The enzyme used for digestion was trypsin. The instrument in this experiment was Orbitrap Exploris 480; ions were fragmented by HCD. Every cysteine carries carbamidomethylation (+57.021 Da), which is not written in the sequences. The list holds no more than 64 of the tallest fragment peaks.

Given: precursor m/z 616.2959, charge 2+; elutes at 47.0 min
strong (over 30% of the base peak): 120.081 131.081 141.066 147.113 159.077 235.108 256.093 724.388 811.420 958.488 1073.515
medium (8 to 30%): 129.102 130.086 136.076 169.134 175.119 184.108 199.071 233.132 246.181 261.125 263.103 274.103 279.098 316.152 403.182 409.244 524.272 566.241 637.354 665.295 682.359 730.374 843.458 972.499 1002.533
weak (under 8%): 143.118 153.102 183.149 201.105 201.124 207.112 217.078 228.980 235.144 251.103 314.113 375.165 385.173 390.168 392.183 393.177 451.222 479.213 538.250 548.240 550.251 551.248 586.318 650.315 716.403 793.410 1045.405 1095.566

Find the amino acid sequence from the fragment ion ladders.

In neutral form, the 2+ precursor at m/z 616.2959 has a mass of 1230.577 Da.

The y ladder begins at 19.018 (water plus a proton) and is read from the C-terminus:
y1 147.113: +128.095 = K
y2 246.181: +99.068 = V
y3 409.244: +163.063 = Y
y4 524.272: +115.028 = D
y5 637.354: +113.082 = L/I
y6 724.388: +87.034 = S
y7 811.420: +87.032 = S
y8 958.488: +147.068 = F
y9 1073.515: +115.027 = D
Beyond the last y ion, up to the whole peptide (MH+): 158.07 = a mass that would fit A + S, or G + T

b ions in order from the N-terminus, measured from a proton (1.007):
b2 159.077: +158.070 = a mass that would fit A + S, or G + T
b3 274.103: +115.026 = D

Together the steps give {158.070}DFSSLDYVK, with each open stretch written as its mass. L stands for leucine or isoleucine, which have the same mass.

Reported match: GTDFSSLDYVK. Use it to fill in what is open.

158.070: GT, 158.069 by calculation
The peptide's calculated mass is 1230.577 Da.

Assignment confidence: 99%
Peak annotations:
Imm-F	120.081
y1-H2O	129.102
y1-NH3	130.086
a2	131.081
Imm-Y	136.076
b2-H2O	141.066
y1	147.113
b2	159.077
int SL	201.124
int FS-CO	207.112
int FS	235.108
y2	246.181
int DY-CO	251.103
b3-H2O	256.093
int DF	263.103
b3	274.103
int DY	279.098
int SLD	316.152
int LDY	392.183
int SSLD	403.182
y3	409.244
int SLDY	479.213
y4	524.272
y5	637.354
y6	724.388
y7-H2O	793.410
y7	811.420
y8	958.488
y9	1073.515